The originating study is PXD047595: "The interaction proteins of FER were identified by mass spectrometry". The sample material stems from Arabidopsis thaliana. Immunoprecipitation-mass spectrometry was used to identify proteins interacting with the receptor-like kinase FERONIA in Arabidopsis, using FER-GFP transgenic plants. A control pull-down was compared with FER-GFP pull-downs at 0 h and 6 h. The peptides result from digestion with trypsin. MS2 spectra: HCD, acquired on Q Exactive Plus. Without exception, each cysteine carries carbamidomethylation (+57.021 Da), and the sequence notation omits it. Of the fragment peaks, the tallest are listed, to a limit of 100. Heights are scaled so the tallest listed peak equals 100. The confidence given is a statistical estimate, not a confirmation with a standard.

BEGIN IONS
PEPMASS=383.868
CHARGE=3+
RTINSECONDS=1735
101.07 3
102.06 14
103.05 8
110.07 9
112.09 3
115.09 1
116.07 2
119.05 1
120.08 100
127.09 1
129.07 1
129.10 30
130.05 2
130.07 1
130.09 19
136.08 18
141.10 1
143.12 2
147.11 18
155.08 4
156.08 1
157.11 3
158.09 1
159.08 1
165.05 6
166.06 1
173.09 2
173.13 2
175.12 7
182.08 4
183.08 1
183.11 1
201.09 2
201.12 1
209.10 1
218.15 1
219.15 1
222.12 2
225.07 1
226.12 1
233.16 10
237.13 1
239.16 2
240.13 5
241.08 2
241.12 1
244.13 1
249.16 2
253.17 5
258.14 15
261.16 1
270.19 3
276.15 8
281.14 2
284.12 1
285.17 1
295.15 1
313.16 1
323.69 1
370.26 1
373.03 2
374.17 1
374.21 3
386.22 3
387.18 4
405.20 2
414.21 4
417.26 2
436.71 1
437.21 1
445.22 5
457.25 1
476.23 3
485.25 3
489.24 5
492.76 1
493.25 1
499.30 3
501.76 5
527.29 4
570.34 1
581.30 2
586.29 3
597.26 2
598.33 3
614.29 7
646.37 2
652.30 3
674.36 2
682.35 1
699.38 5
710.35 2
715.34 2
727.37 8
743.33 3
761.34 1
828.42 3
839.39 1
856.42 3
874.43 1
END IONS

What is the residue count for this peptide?
Its length is 9 residues.

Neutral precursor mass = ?
1148.582 Da = 3 × (m/z − 1.00728).

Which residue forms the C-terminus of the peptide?
K = lysine.

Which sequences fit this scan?
FIRQEAEEK - 0.99

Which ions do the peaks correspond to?
101.07 [imm Q], 102.06 [imm E], 112.09 [imm R-NH3], 120.08 [imm F], 129.10 [y1-H2O], 130.09 [y1-NH3], 147.11 [y1], 173.09 [internal EA-CO], 183.08 [internal EA-H2O], 201.09 [internal EA], 233.16 [a2], 258.14 [y2-H2O], 261.16 [b2], 270.19 [internal IR], 276.15 [y2], 285.17 [internal RQ], 387.18 [y3-H2O], 405.20 [y3], 414.21 [internal RQE], 417.26 [b3], 436.71 [y7-NH3 2+], 437.21 [y7-NH3 2+ 13C], 445.22 [y7 2+], 476.23 [y4], 485.25 [internal RQEA], 492.76 [y8-H2O 2+], 493.25 [y8-NH3 2+], 501.76 [y8 2+], 527.29 [internal IRQE], 646.37 [a5], 674.36 [b5], 874.43 [b7]

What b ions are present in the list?
b2, b3, b5 and b7.

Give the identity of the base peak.
That's imm F at m/z 120.08, in other words the immonium ion of phenylalanine.

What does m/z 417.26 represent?
That's b3 at m/z 417.26, in other words the first 3 residues (FIR), charge 1+.

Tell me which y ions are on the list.
y1, y2, y3, y4, y7 and y8.